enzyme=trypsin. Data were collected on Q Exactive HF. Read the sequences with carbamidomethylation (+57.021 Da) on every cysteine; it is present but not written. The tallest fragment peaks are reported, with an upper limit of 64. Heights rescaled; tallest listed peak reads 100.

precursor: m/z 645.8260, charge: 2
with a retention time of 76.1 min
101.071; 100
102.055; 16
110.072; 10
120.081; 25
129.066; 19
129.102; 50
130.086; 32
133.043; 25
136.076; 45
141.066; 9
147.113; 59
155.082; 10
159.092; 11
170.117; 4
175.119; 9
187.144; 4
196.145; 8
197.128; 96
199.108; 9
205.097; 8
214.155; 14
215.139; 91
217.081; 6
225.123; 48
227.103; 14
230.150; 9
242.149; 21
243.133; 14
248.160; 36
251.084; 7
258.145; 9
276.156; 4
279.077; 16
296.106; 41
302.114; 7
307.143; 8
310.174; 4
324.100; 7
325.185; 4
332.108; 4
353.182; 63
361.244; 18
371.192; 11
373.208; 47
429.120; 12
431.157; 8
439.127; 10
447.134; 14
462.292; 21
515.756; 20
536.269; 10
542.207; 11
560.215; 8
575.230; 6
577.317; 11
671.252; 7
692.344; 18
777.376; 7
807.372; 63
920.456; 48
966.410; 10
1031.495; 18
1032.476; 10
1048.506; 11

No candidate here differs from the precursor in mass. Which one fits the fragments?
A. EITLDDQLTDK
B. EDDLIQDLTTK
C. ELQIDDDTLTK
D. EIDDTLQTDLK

Option: C; peptide: ELQIDDDTLTK. Per candidate, the matched b and y ions number 3 for A, 4 for B, 11 for C and 3 for D.

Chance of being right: 0.99
Peak identities: 101.07 = imm. Q, 102.06 = a1, 129.10 = y1-H2O, 130.09 = y1-NH3, 147.11 = y1, 214.16 = internal LQ-CO, 215.14 = a2, 217.08 = internal DT, 225.12 = b2-H2O, 230.15 = y2-H2O, 242.15 = internal LQ, 243.13 = b2, 248.16 = y2, 332.11 = internal DDT, 353.18 = b3-H2O, 361.24 = y3, 371.19 = b3, 447.13 = internal DDDT, 462.29 = y4, 515.76 = y9-H2O²⁺, 577.32 = y5, 692.34 = y6, 807.37 = y7, 920.46 = y8, 1031.50 = y9-NH3, 1048.51 = y9